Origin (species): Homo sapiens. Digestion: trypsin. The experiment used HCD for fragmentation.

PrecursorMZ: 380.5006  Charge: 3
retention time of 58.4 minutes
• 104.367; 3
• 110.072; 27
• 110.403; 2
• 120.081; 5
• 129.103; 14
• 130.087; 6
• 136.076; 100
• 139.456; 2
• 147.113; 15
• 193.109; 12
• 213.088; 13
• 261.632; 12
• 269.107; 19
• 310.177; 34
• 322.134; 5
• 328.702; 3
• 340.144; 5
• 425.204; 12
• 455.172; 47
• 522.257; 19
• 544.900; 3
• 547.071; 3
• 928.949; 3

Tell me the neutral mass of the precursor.
Result 1138.480 Da; calc: (m/z − 1.00728) × 3.

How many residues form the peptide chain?
9 residues.

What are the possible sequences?
- HMADYPDYK (high, 99%)

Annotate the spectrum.
147.113 y1 | 310.177 y2 | 425.204 y3 | 522.257 y4 | 261.632 y4++ | 269.107 b2 | 340.144 b3 | 455.172 b4 | 129.103 y1-H2O | 130.087 y1-NH3 | 322.134 b3-H2O | 213.088 internal PD | 110.072 Imm-H | 136.076 Imm-Y

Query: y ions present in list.
y1, y2, y3 and y4.

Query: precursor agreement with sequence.
Referenced to the computed m/z of 380.4991, the error is +4.1 ppm.